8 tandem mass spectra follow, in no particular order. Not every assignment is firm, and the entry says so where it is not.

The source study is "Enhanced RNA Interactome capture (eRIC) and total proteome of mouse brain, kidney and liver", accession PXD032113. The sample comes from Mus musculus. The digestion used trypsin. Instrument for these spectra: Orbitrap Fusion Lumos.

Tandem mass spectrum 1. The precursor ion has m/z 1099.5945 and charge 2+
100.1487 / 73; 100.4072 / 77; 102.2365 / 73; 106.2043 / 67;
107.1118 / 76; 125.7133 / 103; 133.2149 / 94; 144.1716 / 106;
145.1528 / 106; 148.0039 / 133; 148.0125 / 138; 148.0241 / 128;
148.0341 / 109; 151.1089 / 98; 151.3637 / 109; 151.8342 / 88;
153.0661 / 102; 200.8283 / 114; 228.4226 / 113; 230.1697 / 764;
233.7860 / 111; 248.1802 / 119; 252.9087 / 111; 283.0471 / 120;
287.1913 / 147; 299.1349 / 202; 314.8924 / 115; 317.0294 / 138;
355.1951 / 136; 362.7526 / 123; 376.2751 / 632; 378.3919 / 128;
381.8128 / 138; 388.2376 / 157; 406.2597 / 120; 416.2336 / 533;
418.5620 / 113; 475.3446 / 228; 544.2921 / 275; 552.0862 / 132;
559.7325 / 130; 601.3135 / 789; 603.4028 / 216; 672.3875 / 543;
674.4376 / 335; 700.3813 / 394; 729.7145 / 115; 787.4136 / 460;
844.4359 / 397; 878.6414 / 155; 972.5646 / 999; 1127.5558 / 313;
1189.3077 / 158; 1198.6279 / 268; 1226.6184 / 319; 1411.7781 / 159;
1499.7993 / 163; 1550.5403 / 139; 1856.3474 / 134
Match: [+229.1629]-GEQGVSGP[+15.9949]P[+15.9949]GVP[+15.9949]GQAQVK[+229.1629] (more likely than not, 75%)
Peak assignments:
100.1487 / 73 unassigned; 100.4072 / 77 unassigned; 102.2365 / 73 unassigned; 106.2043 / 67 unassigned;
107.1118 / 76 unassigned; 125.7133 / 103 unassigned; 133.2149 / 94 unassigned; 144.1716 / 106 unassigned;
145.1528 / 106 unassigned; 148.0039 / 133 unassigned; 148.0125 / 138 unassigned; 148.0241 / 128 unassigned;
148.0341 / 109 unassigned; 151.1089 / 98 unassigned; 151.3637 / 109 unassigned; 151.8342 / 88 unassigned;
153.0661 / 102 unassigned; 200.8283 / 114 unassigned; 228.4226 / 113 unassigned; 230.1697 / 764 cleaved tag;
233.7860 / 111 unassigned; 248.1802 / 119 unassigned; 252.9087 / 111 unassigned; 283.0471 / 120 unassigned;
287.1913 / 147 b1; 299.1349 / 202 internal P[+15.9949]GQ; 314.8924 / 115 unassigned; 317.0294 / 138 unassigned;
355.1951 / 136 unassigned; 362.7526 / 123 unassigned; 376.2751 / 632 y1; 378.3919 / 128 unassigned;
381.8128 / 138 unassigned; 388.2376 / 157 a2; 406.2597 / 120 unassigned; 416.2336 / 533 b2;
418.5620 / 113 unassigned; 475.3446 / 228 y2; 544.2921 / 275 b3; 552.0862 / 132 unassigned;
559.7325 / 130 unassigned; 601.3135 / 789 b4; 603.4028 / 216 y3; 672.3875 / 543 a5;
674.4376 / 335 y4; 700.3813 / 394 b5; 729.7145 / 115 unassigned; 787.4136 / 460 b6;
844.4359 / 397 b7; 878.6414 / 155 unassigned; 972.5646 / 999 y7; 1127.5558 / 313 b10;
1189.3077 / 158 unassigned; 1198.6279 / 268 a11; 1226.6184 / 319 b11; 1411.7781 / 159 y12;
1499.7993 / 163 unassigned; 1550.5403 / 139 unassigned; 1856.3474 / 134 unassigned

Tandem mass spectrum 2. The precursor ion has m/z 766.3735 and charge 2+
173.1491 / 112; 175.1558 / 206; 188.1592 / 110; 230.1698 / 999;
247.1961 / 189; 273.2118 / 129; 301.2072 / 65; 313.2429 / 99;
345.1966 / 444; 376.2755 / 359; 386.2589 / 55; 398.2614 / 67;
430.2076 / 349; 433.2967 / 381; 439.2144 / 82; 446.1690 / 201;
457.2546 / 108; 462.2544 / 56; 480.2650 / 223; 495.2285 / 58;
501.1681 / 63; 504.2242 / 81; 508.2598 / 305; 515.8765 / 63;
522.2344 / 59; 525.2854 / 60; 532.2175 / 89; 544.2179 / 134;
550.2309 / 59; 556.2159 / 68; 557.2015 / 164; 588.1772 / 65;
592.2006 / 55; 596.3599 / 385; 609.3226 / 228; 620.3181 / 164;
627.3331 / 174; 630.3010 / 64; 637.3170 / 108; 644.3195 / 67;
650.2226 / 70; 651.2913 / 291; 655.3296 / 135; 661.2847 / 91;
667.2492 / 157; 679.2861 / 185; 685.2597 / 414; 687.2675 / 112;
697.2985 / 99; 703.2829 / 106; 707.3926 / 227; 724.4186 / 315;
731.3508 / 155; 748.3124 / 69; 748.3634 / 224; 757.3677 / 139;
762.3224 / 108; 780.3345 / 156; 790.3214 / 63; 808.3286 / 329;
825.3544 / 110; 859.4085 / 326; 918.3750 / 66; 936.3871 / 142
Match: [+229.1629]-DYFEQYGK[+229.1629] plus an aluminium ion in place of three protons (+23.958 Da), site not determined (highly likely, 90%)
Peak assignments:
173.1491 / 112 unassigned; 175.1558 / 206 unassigned; 188.1592 / 110 unassigned; 230.1698 / 999 cleaved tag;
247.1961 / 189 unassigned; 273.2118 / 129 unassigned; 301.2072 / 65 unassigned; 313.2429 / 99 unassigned;
345.1966 / 444 b1; 376.2755 / 359 y1; 386.2589 / 55 unassigned; 398.2614 / 67 unassigned;
430.2076 / 349 y5-H2O++; 433.2967 / 381 y2; 439.2144 / 82 y5++; 446.1690 / 201 unassigned;
457.2546 / 108 unassigned; 462.2544 / 56 unassigned; 480.2650 / 223 a2; 495.2285 / 58 unassigned;
501.1681 / 63 unassigned; 504.2242 / 81 unassigned; 508.2598 / 305 b2; 515.8765 / 63 unassigned;
522.2344 / 59 unassigned; 525.2854 / 60 unassigned; 532.2175 / 89 unassigned; 544.2179 / 134 unassigned;
550.2309 / 59 unassigned; 556.2159 / 68 unassigned; 557.2015 / 164 unassigned; 588.1772 / 65 unassigned;
592.2006 / 55 internal YFE[+23.9581]Q; 596.3599 / 385 y3; 609.3226 / 228 unassigned; 620.3181 / 164 unassigned;
627.3331 / 174 a3; 630.3010 / 64 unassigned; 637.3170 / 108 b3-H2O; 644.3195 / 67 unassigned;
650.2226 / 70 unassigned; 651.2913 / 291 unassigned; 655.3296 / 135 b3; 661.2847 / 91 unassigned;
667.2492 / 157 unassigned; 679.2861 / 185 unassigned; 685.2597 / 414 unassigned; 687.2675 / 112 unassigned;
697.2985 / 99 unassigned; 703.2829 / 106 unassigned; 707.3926 / 227 y4-NH3; 724.4186 / 315 y4;
731.3508 / 155 unassigned; 748.3124 / 69 unassigned; 748.3634 / 224 unassigned; 757.3677 / 139 p-H2O++;
762.3224 / 108 unassigned; 780.3345 / 156 a4; 790.3214 / 63 b4-H2O; 808.3286 / 329 b4;
825.3544 / 110 unassigned; 859.4085 / 326 y5-H2O; 918.3750 / 66 b5-H2O; 936.3871 / 142 b5

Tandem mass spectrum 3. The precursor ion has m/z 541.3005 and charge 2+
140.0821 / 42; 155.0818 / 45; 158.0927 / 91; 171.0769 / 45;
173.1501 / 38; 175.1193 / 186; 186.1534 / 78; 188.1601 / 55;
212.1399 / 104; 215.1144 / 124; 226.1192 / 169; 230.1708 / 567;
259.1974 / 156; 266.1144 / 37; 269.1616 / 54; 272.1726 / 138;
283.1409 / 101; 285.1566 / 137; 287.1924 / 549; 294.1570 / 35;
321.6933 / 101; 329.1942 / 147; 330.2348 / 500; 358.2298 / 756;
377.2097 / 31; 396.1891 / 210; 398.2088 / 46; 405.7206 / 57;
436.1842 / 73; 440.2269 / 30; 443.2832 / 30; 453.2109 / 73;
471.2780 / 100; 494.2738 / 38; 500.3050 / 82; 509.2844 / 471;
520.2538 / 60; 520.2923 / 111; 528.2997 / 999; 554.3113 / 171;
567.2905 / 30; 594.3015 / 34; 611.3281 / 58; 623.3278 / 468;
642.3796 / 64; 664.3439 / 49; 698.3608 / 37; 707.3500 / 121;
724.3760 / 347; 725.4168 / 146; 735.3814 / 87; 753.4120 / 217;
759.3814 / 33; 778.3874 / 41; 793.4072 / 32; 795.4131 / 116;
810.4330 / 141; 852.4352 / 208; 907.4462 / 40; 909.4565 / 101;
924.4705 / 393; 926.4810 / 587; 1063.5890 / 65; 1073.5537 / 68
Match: [+229.1629]-GAP[+15.9949]GPQGPR (highly likely, 90%)
Backbone bonds with an ion: 7 of 8 | Species: Mus musculus | Residues the ladder does not order: P5-Q6
Peak assignments:
140.0821 / 42 unassigned; 155.0818 / 45 internal GP; 158.0927 / 91 y1-NH3; 171.0769 / 45 internal P[+15.9949]G;
173.1501 / 38 unassigned; 175.1193 / 186 y1; 186.1534 / 78 unassigned; 188.1601 / 55 unassigned;
212.1399 / 104 unassigned; 215.1144 / 124 unassigned; 226.1192 / 169 internal PQ; 230.1708 / 567 cleaved tag;
259.1974 / 156 a1; 266.1144 / 37 unassigned; 269.1616 / 54 unassigned; 272.1726 / 138 y2;
283.1409 / 101 internal GPQ; 285.1566 / 137 unassigned; 287.1924 / 549 b1; 294.1570 / 35 unassigned;
321.6933 / 101 unassigned; 329.1942 / 147 y3; 330.2348 / 500 a2; 358.2298 / 756 b2;
377.2097 / 31 unassigned; 396.1891 / 210 internal P[+15.9949]GPQ; 398.2088 / 46 y8++; 405.7206 / 57 unassigned;
436.1842 / 73 unassigned; 440.2269 / 30 y4-NH3; 443.2832 / 30 a3; 453.2109 / 73 internal P[+15.9949]GPQG;
471.2780 / 100 b3; 494.2738 / 38 unassigned; 500.3050 / 82 a4; 509.2844 / 471 unassigned;
520.2538 / 60 unassigned; 520.2923 / 111 unassigned; 528.2997 / 999 b4; 554.3113 / 171 y5;
567.2905 / 30 unassigned; 594.3015 / 34 y6-NH3; 611.3281 / 58 y6; 623.3278 / 468 unassigned;
642.3796 / 64 unassigned; 664.3439 / 49 unassigned; 698.3608 / 37 unassigned; 707.3500 / 121 y7-NH3;
724.3760 / 347 y7; 725.4168 / 146 a6; 735.3814 / 87 unassigned; 753.4120 / 217 b6;
759.3814 / 33 unassigned; 778.3874 / 41 y8-NH3; 793.4072 / 32 b7-NH3; 795.4131 / 116 y8;
810.4330 / 141 b7; 852.4352 / 208 unassigned; 907.4462 / 40 unassigned; 909.4565 / 101 unassigned;
924.4705 / 393 unassigned; 926.4810 / 587 unassigned; 1063.5890 / 65 unassigned; 1073.5537 / 68 unassigned

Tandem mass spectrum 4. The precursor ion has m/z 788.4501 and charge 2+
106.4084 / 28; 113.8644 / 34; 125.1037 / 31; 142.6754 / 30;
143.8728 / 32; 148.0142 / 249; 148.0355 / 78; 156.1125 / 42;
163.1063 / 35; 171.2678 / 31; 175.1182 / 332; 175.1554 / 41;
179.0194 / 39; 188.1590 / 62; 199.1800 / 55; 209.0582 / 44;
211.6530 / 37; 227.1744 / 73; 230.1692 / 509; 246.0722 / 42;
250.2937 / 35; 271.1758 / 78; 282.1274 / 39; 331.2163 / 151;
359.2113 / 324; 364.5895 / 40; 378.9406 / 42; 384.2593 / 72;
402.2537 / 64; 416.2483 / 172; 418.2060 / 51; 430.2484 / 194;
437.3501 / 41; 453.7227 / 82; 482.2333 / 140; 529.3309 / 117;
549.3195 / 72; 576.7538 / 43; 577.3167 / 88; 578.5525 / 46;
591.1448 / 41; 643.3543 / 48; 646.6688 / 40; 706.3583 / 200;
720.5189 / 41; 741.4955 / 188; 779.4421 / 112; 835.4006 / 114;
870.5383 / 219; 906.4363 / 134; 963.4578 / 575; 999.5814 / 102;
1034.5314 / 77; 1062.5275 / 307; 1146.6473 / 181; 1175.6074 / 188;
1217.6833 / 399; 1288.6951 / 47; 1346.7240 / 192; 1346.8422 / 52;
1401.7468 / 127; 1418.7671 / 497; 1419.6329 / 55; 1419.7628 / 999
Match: [+229.1629]-EAFEEAGVLLLR (almost certain, 99%)
Backbone bonds with an ion: 11 of 11 | Species: Mus musculus | Residues the ladder does not order: none
Peak assignments:
106.4084 / 28 unassigned; 113.8644 / 34 unassigned; 125.1037 / 31 unassigned; 142.6754 / 30 unassigned;
143.8728 / 32 unassigned; 148.0142 / 249 unassigned; 148.0355 / 78 unassigned; 156.1125 / 42 unassigned;
163.1063 / 35 unassigned; 171.2678 / 31 unassigned; 175.1182 / 332 y1; 175.1554 / 41 unassigned;
179.0194 / 39 unassigned; 188.1590 / 62 unassigned; 199.1800 / 55 internal LL-CO; 209.0582 / 44 unassigned;
211.6530 / 37 unassigned; 227.1744 / 73 internal LL; 230.1692 / 509 cleaved tag; 246.0722 / 42 unassigned;
250.2937 / 35 unassigned; 271.1758 / 78 y2-NH3; 282.1274 / 39 unassigned; 331.2163 / 151 a1;
359.2113 / 324 b1; 364.5895 / 40 unassigned; 378.9406 / 42 unassigned; 384.2593 / 72 y3-NH3;
402.2537 / 64 a2; 416.2483 / 172 unassigned; 418.2060 / 51 unassigned; 430.2484 / 194 b2;
437.3501 / 41 unassigned; 453.7227 / 82 unassigned; 482.2333 / 140 unassigned; 529.3309 / 117 unassigned;
549.3195 / 72 a3; 576.7538 / 43 unassigned; 577.3167 / 88 b3; 578.5525 / 46 unassigned;
591.1448 / 41 unassigned; 643.3543 / 48 unassigned; 646.6688 / 40 unassigned; 706.3583 / 200 b4;
720.5189 / 41 unassigned; 741.4955 / 188 y7; 779.4421 / 112 p-H2O++; 835.4006 / 114 b5;
870.5383 / 219 y8; 906.4363 / 134 b6; 963.4578 / 575 b7; 999.5814 / 102 y9;
1034.5314 / 77 a8; 1062.5275 / 307 b8; 1146.6473 / 181 y10; 1175.6074 / 188 b9;
1217.6833 / 399 y11; 1288.6951 / 47 b10; 1346.7240 / 192 unassigned; 1346.8422 / 52 unassigned;
1401.7468 / 127 unassigned; 1418.7671 / 497 unassigned; 1419.6329 / 55 unassigned; 1419.7628 / 999 unassigned

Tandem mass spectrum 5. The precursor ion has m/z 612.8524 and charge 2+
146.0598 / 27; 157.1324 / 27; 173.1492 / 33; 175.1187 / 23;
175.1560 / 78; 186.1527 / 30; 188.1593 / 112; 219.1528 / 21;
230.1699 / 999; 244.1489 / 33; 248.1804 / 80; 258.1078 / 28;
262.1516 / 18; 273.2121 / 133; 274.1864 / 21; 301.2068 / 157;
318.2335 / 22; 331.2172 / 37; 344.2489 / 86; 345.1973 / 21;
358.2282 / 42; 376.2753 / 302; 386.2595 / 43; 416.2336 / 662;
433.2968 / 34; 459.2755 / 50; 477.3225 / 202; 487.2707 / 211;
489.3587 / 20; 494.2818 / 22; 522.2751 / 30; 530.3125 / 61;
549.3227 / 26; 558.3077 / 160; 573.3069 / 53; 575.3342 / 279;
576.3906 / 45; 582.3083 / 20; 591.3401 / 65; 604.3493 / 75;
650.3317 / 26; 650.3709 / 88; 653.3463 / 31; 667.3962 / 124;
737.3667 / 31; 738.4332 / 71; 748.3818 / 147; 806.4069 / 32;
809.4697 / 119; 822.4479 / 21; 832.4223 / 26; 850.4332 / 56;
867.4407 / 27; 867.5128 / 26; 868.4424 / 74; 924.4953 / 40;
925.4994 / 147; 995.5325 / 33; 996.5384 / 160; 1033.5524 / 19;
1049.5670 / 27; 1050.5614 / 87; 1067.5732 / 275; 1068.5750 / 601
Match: [+229.1629]-ADAAW[+3.9949]TK[+229.1629] (highly likely, 90%)
Backbone bonds with an ion: 6 of 6 | Species: Mus musculus | Residues the ladder does not order: none
Peak assignments:
146.0598 / 27 unassigned; 157.1324 / 27 unassigned; 173.1492 / 33 unassigned; 175.1187 / 23 unassigned;
175.1560 / 78 unassigned; 186.1527 / 30 unassigned; 188.1593 / 112 unassigned; 219.1528 / 21 unassigned;
230.1699 / 999 cleaved tag; 244.1489 / 33 unassigned; 248.1804 / 80 unassigned; 258.1078 / 28 internal DAA;
262.1516 / 18 unassigned; 273.2121 / 133 a1; 274.1864 / 21 unassigned; 301.2068 / 157 b1;
318.2335 / 22 unassigned; 331.2172 / 37 unassigned; 344.2489 / 86 unassigned; 345.1973 / 21 unassigned;
358.2282 / 42 unassigned; 376.2753 / 302 y1; 386.2595 / 43 unassigned; 416.2336 / 662 b2;
433.2968 / 34 unassigned; 459.2755 / 50 a3; 477.3225 / 202 y2; 487.2707 / 211 b3;
489.3587 / 20 unassigned; 494.2818 / 22 unassigned; 522.2751 / 30 unassigned; 530.3125 / 61 a4;
549.3227 / 26 unassigned; 558.3077 / 160 b4; 573.3069 / 53 unassigned; 575.3342 / 279 unassigned;
576.3906 / 45 unassigned; 582.3083 / 20 unassigned; 591.3401 / 65 unassigned; 604.3493 / 75 unassigned;
650.3317 / 26 unassigned; 650.3709 / 88 y3-NH3; 653.3463 / 31 unassigned; 667.3962 / 124 y3;
737.3667 / 31 unassigned; 738.4332 / 71 y4; 748.3818 / 147 b5; 806.4069 / 32 unassigned;
809.4697 / 119 y5; 822.4479 / 21 unassigned; 832.4223 / 26 unassigned; 850.4332 / 56 unassigned;
867.4407 / 27 unassigned; 867.5128 / 26 unassigned; 868.4424 / 74 unassigned; 924.4953 / 40 y6;
925.4994 / 147 unassigned; 995.5325 / 33 unassigned; 996.5384 / 160 unassigned; 1033.5524 / 19 unassigned;
1049.5670 / 27 unassigned; 1050.5614 / 87 unassigned; 1067.5732 / 275 unassigned; 1068.5750 / 601 unassigned

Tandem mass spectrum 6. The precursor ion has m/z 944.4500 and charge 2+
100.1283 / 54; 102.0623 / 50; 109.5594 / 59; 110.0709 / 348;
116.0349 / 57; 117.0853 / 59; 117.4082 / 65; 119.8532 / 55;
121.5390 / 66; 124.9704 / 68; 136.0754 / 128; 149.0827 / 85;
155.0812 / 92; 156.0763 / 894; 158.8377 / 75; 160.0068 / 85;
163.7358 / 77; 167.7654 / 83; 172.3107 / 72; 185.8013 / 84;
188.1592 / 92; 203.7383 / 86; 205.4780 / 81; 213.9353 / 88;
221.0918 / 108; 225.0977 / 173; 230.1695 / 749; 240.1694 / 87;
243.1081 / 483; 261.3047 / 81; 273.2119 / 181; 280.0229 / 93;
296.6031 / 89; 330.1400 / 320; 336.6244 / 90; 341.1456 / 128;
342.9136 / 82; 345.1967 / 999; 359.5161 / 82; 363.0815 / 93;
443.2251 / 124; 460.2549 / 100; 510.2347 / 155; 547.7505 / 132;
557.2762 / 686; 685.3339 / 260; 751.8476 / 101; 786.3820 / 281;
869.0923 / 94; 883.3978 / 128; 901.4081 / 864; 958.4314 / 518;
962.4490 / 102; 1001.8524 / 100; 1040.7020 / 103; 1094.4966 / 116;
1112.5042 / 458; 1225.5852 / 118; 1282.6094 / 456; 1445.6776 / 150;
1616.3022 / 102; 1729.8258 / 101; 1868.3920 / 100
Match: [+229.1629]-DPDQTDGPGLGYLSSH (almost certain, 99%)
Backbone bonds with an ion: 13 of 15 | Species: Mus musculus | Residues the ladder does not order: P2-D3, P8-G9
Peak assignments:
100.1283 / 54 unassigned; 102.0623 / 50 unassigned; 109.5594 / 59 unassigned; 110.0709 / 348 H immonium;
116.0349 / 57 unassigned; 117.0853 / 59 unassigned; 117.4082 / 65 unassigned; 119.8532 / 55 unassigned;
121.5390 / 66 unassigned; 124.9704 / 68 unassigned; 136.0754 / 128 Y immonium; 149.0827 / 85 unassigned;
155.0812 / 92 internal GP; 156.0763 / 894 y1; 158.8377 / 75 unassigned; 160.0068 / 85 unassigned;
163.7358 / 77 unassigned; 167.7654 / 83 unassigned; 172.3107 / 72 unassigned; 185.8013 / 84 unassigned;
188.1592 / 92 unassigned; 203.7383 / 86 unassigned; 205.4780 / 81 unassigned; 213.9353 / 88 unassigned;
221.0918 / 108 internal GY; 225.0977 / 173 y2-H2O; 230.1695 / 749 cleaved tag; 240.1694 / 87 unassigned;
243.1081 / 483 y2; 261.3047 / 81 unassigned; 273.2119 / 181 unassigned; 280.0229 / 93 unassigned;
296.6031 / 89 unassigned; 330.1400 / 320 y3; 336.6244 / 90 unassigned; 341.1456 / 128 internal PDQ;
342.9136 / 82 unassigned; 345.1967 / 999 b1; 359.5161 / 82 unassigned; 363.0815 / 93 unassigned;
443.2251 / 124 y4; 460.2549 / 100 unassigned; 510.2347 / 155 unassigned; 547.7505 / 132 unassigned;
557.2762 / 686 b3; 685.3339 / 260 b4; 751.8476 / 101 unassigned; 786.3820 / 281 b5;
869.0923 / 94 unassigned; 883.3978 / 128 b6-H2O; 901.4081 / 864 b6; 958.4314 / 518 b7;
962.4490 / 102 unassigned; 1001.8524 / 100 unassigned; 1040.7020 / 103 unassigned; 1094.4966 / 116 b9-H2O;
1112.5042 / 458 b9; 1225.5852 / 118 b10; 1282.6094 / 456 b11; 1445.6776 / 150 b12;
1616.3022 / 102 unassigned; 1729.8258 / 101 unassigned; 1868.3920 / 100 unassigned

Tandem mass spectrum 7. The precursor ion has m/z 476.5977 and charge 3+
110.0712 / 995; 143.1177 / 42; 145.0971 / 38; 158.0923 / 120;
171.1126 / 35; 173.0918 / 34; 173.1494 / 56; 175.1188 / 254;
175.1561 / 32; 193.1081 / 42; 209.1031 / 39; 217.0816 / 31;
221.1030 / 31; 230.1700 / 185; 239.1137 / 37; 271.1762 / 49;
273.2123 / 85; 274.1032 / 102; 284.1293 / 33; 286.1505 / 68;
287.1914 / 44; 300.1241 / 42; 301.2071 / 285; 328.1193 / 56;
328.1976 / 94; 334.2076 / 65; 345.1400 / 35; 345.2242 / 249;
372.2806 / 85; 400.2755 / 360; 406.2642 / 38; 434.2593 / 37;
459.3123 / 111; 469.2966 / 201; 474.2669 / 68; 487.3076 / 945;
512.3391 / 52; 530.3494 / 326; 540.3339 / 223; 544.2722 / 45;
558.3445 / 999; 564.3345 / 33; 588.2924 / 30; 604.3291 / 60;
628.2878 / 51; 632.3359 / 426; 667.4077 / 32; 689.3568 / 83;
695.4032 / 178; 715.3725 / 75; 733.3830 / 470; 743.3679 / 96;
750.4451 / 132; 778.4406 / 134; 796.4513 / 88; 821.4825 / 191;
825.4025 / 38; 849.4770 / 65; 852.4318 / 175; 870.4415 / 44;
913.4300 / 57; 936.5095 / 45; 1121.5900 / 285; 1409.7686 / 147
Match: [+229.1629]-AVSAHTASEGLR (almost certain, 99%)
Backbone bonds with an ion: 9 of 11 | Species: Mus musculus | Residues the ladder does not order: A7-S8, G10-L11
Peak assignments:
110.0712 / 995 H immonium; 143.1177 / 42 internal GL-CO; 145.0971 / 38 internal TA-CO; 158.0923 / 120 y1-NH3;
171.1126 / 35 internal GL; 173.0918 / 34 internal TA; 173.1494 / 56 unassigned; 175.1188 / 254 y1;
175.1561 / 32 unassigned; 193.1081 / 42 unassigned; 209.1031 / 39 internal AH; 217.0816 / 31 internal SE;
221.1030 / 31 internal HT-H2O; 230.1700 / 185 cleaved tag; 239.1137 / 37 internal HT; 271.1762 / 49 y2-NH3;
273.2123 / 85 a1; 274.1032 / 102 internal SEG; 284.1293 / 33 unassigned; 286.1505 / 68 unassigned;
287.1914 / 44 unassigned; 300.1241 / 42 unassigned; 301.2071 / 285 b1; 328.1193 / 56 unassigned;
328.1976 / 94 y3-NH3; 334.2076 / 65 unassigned; 345.1400 / 35 internal ASEG; 345.2242 / 249 y3;
372.2806 / 85 a2; 400.2755 / 360 b2; 406.2642 / 38 unassigned; 434.2593 / 37 unassigned;
459.3123 / 111 a3; 469.2966 / 201 b3-H2O; 474.2669 / 68 y4; 487.3076 / 945 b3;
512.3391 / 52 unassigned; 530.3494 / 326 a4; 540.3339 / 223 b4-H2O; 544.2722 / 45 y5-NH3;
558.3445 / 999 b4; 564.3345 / 33 unassigned; 588.2924 / 30 unassigned; 604.3291 / 60 unassigned;
628.2878 / 51 unassigned; 632.3359 / 426 y6; 667.4077 / 32 a5; 689.3568 / 83 unassigned;
695.4032 / 178 b5; 715.3725 / 75 y7-H2O; 733.3830 / 470 y7; 743.3679 / 96 unassigned;
750.4451 / 132 unassigned; 778.4406 / 134 b6-H2O; 796.4513 / 88 b6; 821.4825 / 191 unassigned;
825.4025 / 38 unassigned; 849.4770 / 65 b7-H2O; 852.4318 / 175 y8-H2O; 870.4415 / 44 y8;
913.4300 / 57 unassigned; 936.5095 / 45 b8-H2O; 1121.5900 / 285 unassigned; 1409.7686 / 147 unassigned

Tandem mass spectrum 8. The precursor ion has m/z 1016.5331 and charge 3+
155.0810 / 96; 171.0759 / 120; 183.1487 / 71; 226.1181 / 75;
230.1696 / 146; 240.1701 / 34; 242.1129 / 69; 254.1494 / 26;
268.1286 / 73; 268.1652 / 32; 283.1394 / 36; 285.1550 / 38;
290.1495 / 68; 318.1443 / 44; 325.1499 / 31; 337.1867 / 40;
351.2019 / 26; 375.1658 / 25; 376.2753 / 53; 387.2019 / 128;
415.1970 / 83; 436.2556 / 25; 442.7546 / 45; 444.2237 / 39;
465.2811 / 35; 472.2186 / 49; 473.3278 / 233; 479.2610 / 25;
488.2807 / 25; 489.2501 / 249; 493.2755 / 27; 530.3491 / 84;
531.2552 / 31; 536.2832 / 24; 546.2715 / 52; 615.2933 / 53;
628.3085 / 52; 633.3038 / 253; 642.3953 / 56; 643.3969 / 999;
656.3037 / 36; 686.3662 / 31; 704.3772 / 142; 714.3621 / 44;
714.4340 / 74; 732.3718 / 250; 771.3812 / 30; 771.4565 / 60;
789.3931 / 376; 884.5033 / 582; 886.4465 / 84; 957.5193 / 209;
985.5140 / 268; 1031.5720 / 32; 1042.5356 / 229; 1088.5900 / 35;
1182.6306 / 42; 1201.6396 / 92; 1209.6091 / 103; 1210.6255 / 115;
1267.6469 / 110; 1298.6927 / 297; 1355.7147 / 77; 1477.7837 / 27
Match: [+229.1629]-GSDGSVGPVGPAGPIGSAGPP[+15.9949]GFP[+15.9949]GAP[+15.9949]GPK[+229.1629] (highly likely, 90%)
Backbone bonds with an ion: 23 of 29 | Species: Mus musculus | Residues the ladder does not order: G1-D3, P11-A12, P14-I15, G16-A18
Peak assignments:
155.0810 / 96 internal GP; 171.0759 / 120 internal P[+15.9949]G; 183.1487 / 71 unassigned; 226.1181 / 75 internal GPA;
230.1696 / 146 cleaved tag; 240.1701 / 34 unassigned; 242.1129 / 69 internal P[+15.9949]GA; 254.1494 / 26 internal VGP;
268.1286 / 73 internal GPP[+15.9949]; 268.1652 / 32 internal GPI; 283.1394 / 36 internal GPAG; 285.1550 / 38 unassigned;
290.1495 / 68 unassigned; 318.1443 / 44 internal P[+15.9949]GF; 325.1499 / 31 internal GPP[+15.9949]G; 337.1867 / 40 unassigned;
351.2019 / 26 internal PVGP; 375.1658 / 25 internal GFP[+15.9949]G; 376.2753 / 53 y1; 387.2019 / 128 unassigned;
415.1970 / 83 internal PP[+15.9949]GF; 436.2556 / 25 internal PAGPI; 442.7546 / 45 y7++; 444.2237 / 39 unassigned;
465.2811 / 35 unassigned; 472.2186 / 49 unassigned; 473.3278 / 233 y2; 479.2610 / 25 internal PVGPAG;
488.2807 / 25 unassigned; 489.2501 / 249 b3; 493.2755 / 27 internal PAGPIG; 530.3491 / 84 y3;
531.2552 / 31 unassigned; 536.2832 / 24 y9-NH3++; 546.2715 / 52 b4; 615.2933 / 53 b5-H2O;
628.3085 / 52 unassigned; 633.3038 / 253 b5; 642.3953 / 56 unassigned; 643.3969 / 999 y4;
656.3037 / 36 unassigned; 686.3662 / 31 unassigned; 704.3772 / 142 a6; 714.3621 / 44 b6-H2O;
714.4340 / 74 y5; 732.3718 / 250 b6; 771.3812 / 30 b7-H2O; 771.4565 / 60 y6;
789.3931 / 376 b7; 884.5033 / 582 y7; 886.4465 / 84 b8; 957.5193 / 209 a9;
985.5140 / 268 b9; 1031.5720 / 32 y8; 1042.5356 / 229 b10; 1088.5900 / 35 y9;
1182.6306 / 42 a12; 1201.6396 / 92 y10; 1209.6091 / 103 unassigned; 1210.6255 / 115 b12;
1267.6469 / 110 b13; 1298.6927 / 297 y11; 1355.7147 / 77 y12; 1477.7837 / 27 b15